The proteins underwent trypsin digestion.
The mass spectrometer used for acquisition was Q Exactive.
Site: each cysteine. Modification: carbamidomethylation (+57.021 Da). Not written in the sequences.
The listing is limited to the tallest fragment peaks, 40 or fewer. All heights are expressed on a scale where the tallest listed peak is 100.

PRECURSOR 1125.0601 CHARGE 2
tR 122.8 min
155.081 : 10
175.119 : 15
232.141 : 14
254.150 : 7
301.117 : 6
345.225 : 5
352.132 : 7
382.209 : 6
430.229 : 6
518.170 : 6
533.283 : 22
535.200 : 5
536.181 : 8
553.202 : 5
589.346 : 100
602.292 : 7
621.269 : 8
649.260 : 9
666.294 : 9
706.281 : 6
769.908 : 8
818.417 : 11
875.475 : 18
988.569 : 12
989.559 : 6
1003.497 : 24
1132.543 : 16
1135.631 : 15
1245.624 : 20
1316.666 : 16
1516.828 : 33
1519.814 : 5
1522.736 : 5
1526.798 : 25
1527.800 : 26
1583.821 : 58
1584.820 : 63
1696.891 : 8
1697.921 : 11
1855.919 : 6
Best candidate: FGM[+15.9949]SNIGPLALEGQGGDPFLGR
P(correct): 99%
PTMs: oxidation on M3
Formula: C99H153N27O31S
Calculated monoisotopic mass: 2248.0947 Da
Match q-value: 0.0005
Observed mass: 2248.106 Da
Labelled peaks:
175.119: y1
232.141: y2
345.225: y3
589.346: y5
818.417: y8
1003.497: y10
1132.543: y11
1245.624: y12
1316.666: y13
1526.798: y15
1583.821: y16
1696.891: y17
352.132: b3
666.294: b6
535.200: b5-H2O
536.181: b5-NH3
602.292: b6-CH4SO
649.260: b6-NH3
706.281: b7-NH3
155.081: int(GP)
382.209: int(NIGP)
1527.800: y15 isotope
1584.820: y16 isotope